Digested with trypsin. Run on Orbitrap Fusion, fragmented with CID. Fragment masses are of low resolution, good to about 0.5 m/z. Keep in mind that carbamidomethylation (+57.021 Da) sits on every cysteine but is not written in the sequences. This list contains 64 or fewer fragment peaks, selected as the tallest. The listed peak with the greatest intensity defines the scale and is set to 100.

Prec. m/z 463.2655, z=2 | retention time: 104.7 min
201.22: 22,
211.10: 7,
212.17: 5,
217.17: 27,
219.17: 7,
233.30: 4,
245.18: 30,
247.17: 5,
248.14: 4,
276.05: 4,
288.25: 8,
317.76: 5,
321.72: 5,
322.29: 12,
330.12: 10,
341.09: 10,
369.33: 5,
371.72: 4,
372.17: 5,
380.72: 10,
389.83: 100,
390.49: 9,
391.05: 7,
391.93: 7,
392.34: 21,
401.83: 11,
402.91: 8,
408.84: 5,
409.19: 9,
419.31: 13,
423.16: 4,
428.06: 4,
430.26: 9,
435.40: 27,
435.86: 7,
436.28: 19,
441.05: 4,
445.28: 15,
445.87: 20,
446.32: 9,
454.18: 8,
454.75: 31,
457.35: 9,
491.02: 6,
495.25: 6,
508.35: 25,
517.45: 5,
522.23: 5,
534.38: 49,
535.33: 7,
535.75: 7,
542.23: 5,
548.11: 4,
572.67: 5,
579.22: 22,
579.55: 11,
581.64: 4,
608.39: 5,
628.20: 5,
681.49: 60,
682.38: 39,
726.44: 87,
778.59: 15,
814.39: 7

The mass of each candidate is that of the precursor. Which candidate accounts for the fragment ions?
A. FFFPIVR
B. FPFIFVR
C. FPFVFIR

Best fit: C
Looking at matched b and y ions, we get 2 for A, 7 for B and 10 for C.

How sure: confident
Assigned peaks:
  217.17 a2
  245.18 b2
  288.25 y2
  389.83 y6^2
  392.34 b3
  435.40 y3
  454.75 precursor-18^2
  517.45 y4-17
  534.38 y4
  535.33 y4+i
  681.49 y5
  778.59 y6